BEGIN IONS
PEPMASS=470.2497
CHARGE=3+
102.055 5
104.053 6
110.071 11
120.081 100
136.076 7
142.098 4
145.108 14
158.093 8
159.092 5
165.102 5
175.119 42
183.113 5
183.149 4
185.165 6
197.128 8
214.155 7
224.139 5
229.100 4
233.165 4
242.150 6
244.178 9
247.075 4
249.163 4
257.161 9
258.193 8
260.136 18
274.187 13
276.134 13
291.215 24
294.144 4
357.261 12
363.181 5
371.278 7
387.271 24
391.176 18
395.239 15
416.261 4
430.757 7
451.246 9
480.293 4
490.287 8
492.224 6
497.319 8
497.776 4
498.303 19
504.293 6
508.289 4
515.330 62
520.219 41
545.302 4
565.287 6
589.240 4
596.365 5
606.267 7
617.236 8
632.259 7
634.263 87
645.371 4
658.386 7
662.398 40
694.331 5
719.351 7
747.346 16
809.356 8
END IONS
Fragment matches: 102.055 -> imm. E; 104.053 -> imm. M; 120.081 -> imm. F; 145.108 -> cleaved tag; 158.093 -> y1-17; 175.119 -> y1; 214.155 -> QL-28 internal; 242.150 -> QL internal; 257.161 -> y2-17; 260.136 -> b1; 274.187 -> y2; 276.134 -> FQ internal; 363.181 -> a2; 387.271 -> y3; 391.176 -> b2; 492.224 -> a3; 497.319 -> y4-18; 498.303 -> y4-17; 515.330 -> y4; 520.219 -> b3; 606.267 -> a4; 617.236 -> b4-17; 634.263 -> b4; 645.371 -> y5-17; 662.398 -> y5; 719.351 -> a5; 747.346 -> b5
Match: [+144.1021]-DMENLFQLVR - near certain
PTMs: an iTRAQ 4-plex tag on the N-terminus
Chemical formula: C59[13C]3H101N16[15N]O18S
Calculated mass: 1407.7302 Da
Intensity explained: 71%
Bond coverage: 9 of 9
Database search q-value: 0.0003
From protein: ATP-dependent (S)-NAD(P)H-hydrate dehydratase (Naxd, Q9CZ42)
Species: Mus musculus
Measured neutral mass: 1407.727 Da

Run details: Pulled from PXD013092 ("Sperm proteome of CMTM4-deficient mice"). Species of origin: Mus musculus. Experimental condition: material: sperm; itraq mix: Cmtm4 knockout and wild type. The proteins had been digested by trypsin. The instrument in this experiment was Q Exactive.